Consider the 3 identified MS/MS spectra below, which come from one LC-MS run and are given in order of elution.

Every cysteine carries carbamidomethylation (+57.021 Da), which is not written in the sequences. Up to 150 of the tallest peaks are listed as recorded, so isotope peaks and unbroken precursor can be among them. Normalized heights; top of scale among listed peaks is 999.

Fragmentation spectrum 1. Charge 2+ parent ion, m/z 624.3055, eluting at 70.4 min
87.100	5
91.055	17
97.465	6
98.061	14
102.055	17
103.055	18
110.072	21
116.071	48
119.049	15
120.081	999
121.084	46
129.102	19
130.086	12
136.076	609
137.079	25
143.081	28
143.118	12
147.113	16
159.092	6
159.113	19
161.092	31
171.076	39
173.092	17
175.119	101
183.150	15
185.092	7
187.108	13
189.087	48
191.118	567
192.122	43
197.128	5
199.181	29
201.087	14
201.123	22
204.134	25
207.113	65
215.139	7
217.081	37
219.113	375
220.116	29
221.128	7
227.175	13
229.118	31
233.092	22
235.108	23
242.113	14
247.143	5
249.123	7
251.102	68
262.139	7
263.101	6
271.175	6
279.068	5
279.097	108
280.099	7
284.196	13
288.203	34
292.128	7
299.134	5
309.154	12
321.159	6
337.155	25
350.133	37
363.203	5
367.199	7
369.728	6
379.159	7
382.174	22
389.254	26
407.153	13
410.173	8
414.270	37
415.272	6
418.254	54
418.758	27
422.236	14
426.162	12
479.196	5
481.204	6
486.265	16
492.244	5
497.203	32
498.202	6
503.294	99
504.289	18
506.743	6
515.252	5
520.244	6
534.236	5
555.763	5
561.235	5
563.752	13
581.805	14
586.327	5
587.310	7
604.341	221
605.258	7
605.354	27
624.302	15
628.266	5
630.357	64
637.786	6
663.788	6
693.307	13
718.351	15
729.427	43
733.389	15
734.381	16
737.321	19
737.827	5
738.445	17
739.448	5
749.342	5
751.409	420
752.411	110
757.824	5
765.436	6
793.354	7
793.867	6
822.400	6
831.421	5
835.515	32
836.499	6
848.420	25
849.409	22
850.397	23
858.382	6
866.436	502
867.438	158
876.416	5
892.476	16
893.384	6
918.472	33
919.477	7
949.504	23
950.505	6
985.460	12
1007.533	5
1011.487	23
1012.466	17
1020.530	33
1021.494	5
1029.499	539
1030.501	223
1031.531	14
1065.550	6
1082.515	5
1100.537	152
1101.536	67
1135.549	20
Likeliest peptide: FAYDFTNTIR - very high, 99%
Peak identities:
- 175.119: y1
- 288.203: y2
- 389.254: y3
- 503.294: y4
- 604.341: y5
- 751.409: y6
- 866.436: y7
- 1029.499: y8
- 515.252: y8++
- 1100.537: y9
- 219.113: b2
- 382.174: b3
- 497.203: b4
- 271.175: y2-NH3
- 486.265: y4-NH3
- 586.327: y5-H2O
- 587.310: y5-NH3
- 734.381: y6-NH3
- 367.199: y6-H2O++
- 848.420: y7-H2O
- 849.409: y7-NH3
- 1011.487: y8-H2O
- 1012.466: y8-NH3
- 506.743: y8-NH3++
- 479.196: b4-H2O
- 191.118: a2
- 624.302: parent++
- 197.128: int TI-H2O
- 207.113: int AY-CO
- 215.139: int TI
- 221.128: int FT-CO
- 235.108: int AY
- 249.123: int FT
- 251.102: int YD-CO
- 263.101: int DF
- 279.097: int YD
- 350.133: int AYD
- 426.162: int YDF
- 120.081: immonium F
- 136.076: immonium Y
- 121.084: immonium F M+1
- 137.079: immonium Y M+1
- 192.122: a2 M+1
- 220.116: b2 M+1
- 280.099: int YD M+1
- 752.411: y6 M+1
- 867.438: y7 M+1
- 1030.501: y8 M+1
- 1101.536: y9 M+1

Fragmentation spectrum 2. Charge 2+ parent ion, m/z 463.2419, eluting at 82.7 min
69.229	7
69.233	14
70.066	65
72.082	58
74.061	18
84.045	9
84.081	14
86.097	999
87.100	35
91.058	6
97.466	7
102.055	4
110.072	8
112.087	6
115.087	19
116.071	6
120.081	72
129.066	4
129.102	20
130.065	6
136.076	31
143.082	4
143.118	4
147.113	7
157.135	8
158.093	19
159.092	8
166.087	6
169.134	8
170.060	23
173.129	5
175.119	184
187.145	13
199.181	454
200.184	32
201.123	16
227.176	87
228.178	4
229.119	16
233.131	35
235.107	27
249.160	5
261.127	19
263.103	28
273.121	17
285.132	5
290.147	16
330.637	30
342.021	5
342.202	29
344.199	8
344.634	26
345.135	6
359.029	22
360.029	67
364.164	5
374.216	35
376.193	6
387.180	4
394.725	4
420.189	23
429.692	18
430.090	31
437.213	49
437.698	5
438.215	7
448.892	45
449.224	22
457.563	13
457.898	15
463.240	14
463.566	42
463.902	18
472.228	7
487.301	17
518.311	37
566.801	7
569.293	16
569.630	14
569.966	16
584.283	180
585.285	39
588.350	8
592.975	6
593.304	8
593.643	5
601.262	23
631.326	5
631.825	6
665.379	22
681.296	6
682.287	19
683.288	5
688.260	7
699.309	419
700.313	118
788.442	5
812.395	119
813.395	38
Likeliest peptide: LLDFFDR - very high, 99%
Peak identities:
- 175.119: y1
- 290.147: y2
- 437.213: y3
- 584.283: y4
- 699.309: y5
- 812.395: y6
- 227.176: b2
- 342.202: b3
- 158.093: y1-NH3
- 273.121: y2-NH3
- 420.189: y3-NH3
- 681.296: y5-H2O
- 682.287: y5-NH3
- 199.181: a2
- 463.240: parent++
- 201.123: int LD-CO
- 229.119: int LD
- 235.107: int DF-CO
- 263.103: int DF
- 86.097: immonium L/I
- 112.087: immonium R-NH3
- 120.081: immonium F
- 87.100: immonium L/I M+1
- 200.184: a2 M+1
- 228.178: b2 M+1
- 438.215: y3 M+1
- 585.285: y4 M+1
- 683.288: y5-NH3 M+1
- 700.313: y5 M+1
- 813.395: y6 M+1

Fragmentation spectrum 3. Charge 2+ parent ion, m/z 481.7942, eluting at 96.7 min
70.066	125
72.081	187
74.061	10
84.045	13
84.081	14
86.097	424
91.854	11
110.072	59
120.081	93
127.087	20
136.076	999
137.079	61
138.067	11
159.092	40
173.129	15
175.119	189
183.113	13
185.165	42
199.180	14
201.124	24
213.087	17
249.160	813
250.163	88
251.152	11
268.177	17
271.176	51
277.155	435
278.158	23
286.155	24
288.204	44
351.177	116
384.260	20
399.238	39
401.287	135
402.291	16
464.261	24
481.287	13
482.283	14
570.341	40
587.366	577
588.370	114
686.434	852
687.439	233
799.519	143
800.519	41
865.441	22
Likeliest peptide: YLVWLLR - very high, 99%
Peak identities:
- 175.119: y1
- 288.204: y2
- 401.287: y3
- 587.366: y4
- 686.434: y5
- 799.519: y6
- 277.155: b2
- 271.176: y2-NH3
- 384.260: y3-NH3
- 570.341: y4-NH3
- 249.160: a2
- 286.155: int VW
- 399.238: int LVW
- 72.081: immonium V
- 86.097: immonium L/I
- 136.076: immonium Y
- 159.092: immonium W
- 137.079: immonium Y M+1
- 250.163: a2 M+1
- 278.158: b2 M+1
- 402.291: y3 M+1
- 588.370: y4 M+1
- 687.439: y5 M+1
- 800.519: y6 M+1

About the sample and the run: The sample was prepared from Methylocystis hydrogenophila. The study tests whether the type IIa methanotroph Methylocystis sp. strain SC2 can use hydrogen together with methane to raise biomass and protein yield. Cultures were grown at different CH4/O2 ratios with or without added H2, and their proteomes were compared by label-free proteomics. Cell pellets lysed by sonication in 2% sodium deoxycholate with TCEP at 95 °C, alkylated with iodoacetamide, digested with LysC and trypsin, SDC removed with TFA, C18 desalted; label-free LC-MS/MS on Q Exactive. Sample details: strain: SC2; material: cells. The digesting enzyme was trypsin. Instrument | Q Exactive.